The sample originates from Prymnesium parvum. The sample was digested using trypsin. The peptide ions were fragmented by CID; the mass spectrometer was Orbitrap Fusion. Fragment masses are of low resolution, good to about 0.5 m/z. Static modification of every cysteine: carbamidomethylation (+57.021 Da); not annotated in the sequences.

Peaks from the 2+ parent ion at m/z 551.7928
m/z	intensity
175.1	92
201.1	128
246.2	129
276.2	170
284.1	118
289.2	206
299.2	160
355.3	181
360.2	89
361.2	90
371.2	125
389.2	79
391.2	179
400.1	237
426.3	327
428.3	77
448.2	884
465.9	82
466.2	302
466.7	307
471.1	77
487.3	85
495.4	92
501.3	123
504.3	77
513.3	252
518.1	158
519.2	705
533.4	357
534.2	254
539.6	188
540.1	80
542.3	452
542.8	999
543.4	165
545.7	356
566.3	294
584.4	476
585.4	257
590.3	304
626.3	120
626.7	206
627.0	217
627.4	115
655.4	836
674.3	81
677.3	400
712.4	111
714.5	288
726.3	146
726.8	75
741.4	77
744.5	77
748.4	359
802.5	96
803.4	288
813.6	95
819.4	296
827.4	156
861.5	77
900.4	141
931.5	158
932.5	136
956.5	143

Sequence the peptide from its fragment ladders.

A neutral mass of 1101.571 Da follows from the precursor at m/z 551.7928 with charge 2+.

y series | from C-terminus | start H2O + H+ (19.018):
y1 175.1: +156.1 = R
y2 276.2: +101.1 = T
y3 391.2: +115.0 = D
y4 448.2: +57.0 = G
y5 519.2: +71.0 = A
y6 590.3: +71.1 = A
y7 677.3: +87.0 = S
y8 748.4: +71.1 = A
y9 819.4: +71.0 = A
y10 932.5: +113.1 = L/I
MH+ - last y ion: 170.1 = tentatively A + V, or G + L/I, order unknown

b ions in order from the N-terminus, measured from a proton (1.007):
b? 284.1: +283.1 = tentatively P + W, order unknown
b? 355.3: +71.2 = A
b? 426.3: +71.0 = A
b? 513.3: +87.0 = S
b? 584.4: +71.1 = A
b? 655.4: +71.0 = A
b? 712.4: +57.0 = G
b? 827.4: +115.0 = D
Beyond the last b ion, up to the whole peptide (MH+, less water): 257.2 = tentatively A + W, or C(+57.02) + P, or E + K/Q, or R + T, order unknown

What the steps support is <170.1>LAASAAGDTR; they leave the rest open. L = Leu or Ile.

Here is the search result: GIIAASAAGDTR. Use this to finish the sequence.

GI accounts for the 170.1 gap (calc. 170.106).
Peptide mass: 1101.578 Da (calculated).

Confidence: very strong, 99%
Annotation:
y1: 175.1
y2: 276.2
b3: 284.1
b4: 355.3
y3: 391.2
b5: 426.3
y4: 448.2
y10 2+: 466.7
b6-H2O: 495.4
b6: 513.3
y5: 519.2
precursor-H2O 2+: 542.8
b7-H2O: 566.3
b7: 584.4
y6: 590.3
b8: 655.4
y7: 677.3
b9: 712.4
y8: 748.4
y9: 819.4
b10: 827.4
y10: 932.5